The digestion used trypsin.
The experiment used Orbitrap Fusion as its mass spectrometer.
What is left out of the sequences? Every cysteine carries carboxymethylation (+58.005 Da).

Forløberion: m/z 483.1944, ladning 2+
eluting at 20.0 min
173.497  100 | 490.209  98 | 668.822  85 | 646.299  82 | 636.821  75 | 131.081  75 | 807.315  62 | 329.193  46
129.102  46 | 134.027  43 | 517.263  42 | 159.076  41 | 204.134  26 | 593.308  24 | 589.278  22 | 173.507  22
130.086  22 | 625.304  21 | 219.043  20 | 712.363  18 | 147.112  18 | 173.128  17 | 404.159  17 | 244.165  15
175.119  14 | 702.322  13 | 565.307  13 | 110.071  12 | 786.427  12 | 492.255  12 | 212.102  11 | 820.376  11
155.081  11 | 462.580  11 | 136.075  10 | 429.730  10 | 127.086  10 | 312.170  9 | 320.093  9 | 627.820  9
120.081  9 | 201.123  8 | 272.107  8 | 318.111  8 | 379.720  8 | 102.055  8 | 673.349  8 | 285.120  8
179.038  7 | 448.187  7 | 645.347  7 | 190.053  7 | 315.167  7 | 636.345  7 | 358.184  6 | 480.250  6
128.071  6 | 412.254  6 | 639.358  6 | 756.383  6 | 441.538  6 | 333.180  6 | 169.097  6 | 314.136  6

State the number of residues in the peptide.
A total of 9 residues.

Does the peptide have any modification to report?
No, nothing to report.

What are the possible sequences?
SACGVCPGR
Posterior probability: 99%
Competing matches: n/a

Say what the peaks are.
175.119 (y1) | 329.193 (y3) | 490.209 (y4) | 589.278 (y5) | 646.299 (y6) | 807.315 (y7) | 404.159 (y7(2+)) | 159.076 (b2) | 320.093 (b3) | 312.170 (y3-NH3) | 131.081 (a2) | 318.111 (int. CGV)
Probable co-eluting peptide: LSNRPAFM[+15.9949]PSEGK [z=3] - 147.112 (y1) | 201.123 (b2) | 204.134 (y2) | 315.167 (b3) | 333.180 (y3) | 517.263 (y5) | 639.358 (b6) | 786.427 (b7)